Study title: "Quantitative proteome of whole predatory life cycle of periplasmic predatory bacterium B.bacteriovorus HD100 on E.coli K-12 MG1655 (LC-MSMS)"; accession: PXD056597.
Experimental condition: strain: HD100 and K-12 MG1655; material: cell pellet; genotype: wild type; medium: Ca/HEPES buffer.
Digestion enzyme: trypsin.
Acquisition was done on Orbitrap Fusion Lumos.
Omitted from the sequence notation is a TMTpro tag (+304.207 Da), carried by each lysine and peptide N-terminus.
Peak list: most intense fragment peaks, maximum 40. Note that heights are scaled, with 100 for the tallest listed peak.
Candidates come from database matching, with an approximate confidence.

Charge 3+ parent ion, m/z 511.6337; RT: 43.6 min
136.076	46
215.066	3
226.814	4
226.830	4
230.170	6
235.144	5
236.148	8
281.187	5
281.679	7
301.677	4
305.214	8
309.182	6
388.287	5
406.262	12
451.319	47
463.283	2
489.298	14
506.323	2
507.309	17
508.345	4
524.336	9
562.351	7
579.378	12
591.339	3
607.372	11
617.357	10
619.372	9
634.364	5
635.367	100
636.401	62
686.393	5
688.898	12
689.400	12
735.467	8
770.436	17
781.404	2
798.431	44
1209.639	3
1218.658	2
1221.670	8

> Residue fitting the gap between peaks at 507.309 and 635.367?
The gap amounts to 128.058; the matching residue is glutamine (Q) at residue mass 128.059.

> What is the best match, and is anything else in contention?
{"TTQYVGQK": "confident, 99%"}

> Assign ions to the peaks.
Y immonium = 136.08 | y2-NH3 2+ = 281.68 | intact tag = 305.21 | b1 = 406.26 | y1 = 451.32 | b2-H2O = 489.30 | b2 = 507.31 | y2-NH3 = 562.35 | y2 = 579.38 | a3 = 607.37 | b3-H2O = 617.36 | y3-NH3 = 619.37 | b3 = 635.37 | y3 = 636.40 | y4 = 735.47 | a4 = 770.44 | b4-NH3 = 781.40 | b4 = 798.43

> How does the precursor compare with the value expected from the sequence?
Since the calculated m/z is 511.6358, the error works out to -4.1 ppm.

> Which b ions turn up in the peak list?
b1, b2, b3 and b4.

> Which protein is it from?
Uncharacterized protein (Bd1399, Q6MN62), residues 133 to 140.

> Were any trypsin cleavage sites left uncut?
No, none.